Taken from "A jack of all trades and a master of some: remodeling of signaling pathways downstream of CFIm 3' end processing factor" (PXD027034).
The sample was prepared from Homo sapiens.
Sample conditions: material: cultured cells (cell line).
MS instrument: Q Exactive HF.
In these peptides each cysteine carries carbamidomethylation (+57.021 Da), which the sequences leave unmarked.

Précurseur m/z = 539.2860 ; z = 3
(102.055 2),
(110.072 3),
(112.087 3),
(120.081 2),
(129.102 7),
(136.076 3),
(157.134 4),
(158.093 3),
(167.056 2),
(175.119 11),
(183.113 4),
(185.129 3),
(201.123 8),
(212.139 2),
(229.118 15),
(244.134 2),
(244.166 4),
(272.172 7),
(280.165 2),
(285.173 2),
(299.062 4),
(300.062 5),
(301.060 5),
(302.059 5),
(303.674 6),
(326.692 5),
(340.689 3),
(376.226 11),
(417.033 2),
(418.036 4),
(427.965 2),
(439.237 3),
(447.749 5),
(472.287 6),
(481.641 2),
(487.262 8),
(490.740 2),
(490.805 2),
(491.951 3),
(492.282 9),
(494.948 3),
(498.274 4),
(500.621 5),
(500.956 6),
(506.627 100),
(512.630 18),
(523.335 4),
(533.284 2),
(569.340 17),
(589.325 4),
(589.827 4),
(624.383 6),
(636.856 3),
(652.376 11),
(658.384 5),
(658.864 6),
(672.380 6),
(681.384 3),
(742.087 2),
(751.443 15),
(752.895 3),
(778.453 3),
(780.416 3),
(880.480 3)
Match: ALRLS[Phospho]TPGPRPSGAR
Certainty: 80%
Not ruled out: ALRLST[Phospho]PGPRPSGAR (confidence 15%)
Too few site-determining ions to place the modification firmly.
From protein: Protein FAM219B (FAM219B, Q5XKK7)
Protein positions: 10-24
Species: Homo sapiens
Annotation, assuming the first:
175.119 y1
487.262 y5
244.134 y5++
447.749 y9++
498.274 y10++
185.129 b2
158.093 y1-NH3
780.416 y8-NH3
439.237 y9-NH3++
589.325 y12-H3PO4++
523.335 b5-H3PO4
624.383 b6-H3PO4
778.453 b8-H3PO4
636.856 b13-H3PO4++
672.380 b14-H3PO4++
157.134 a2
506.627 precursor-H3PO4+++
533.284 precursor-H2O+++
112.087 imm R-NH3
589.827 y12-H3PO4++ iso1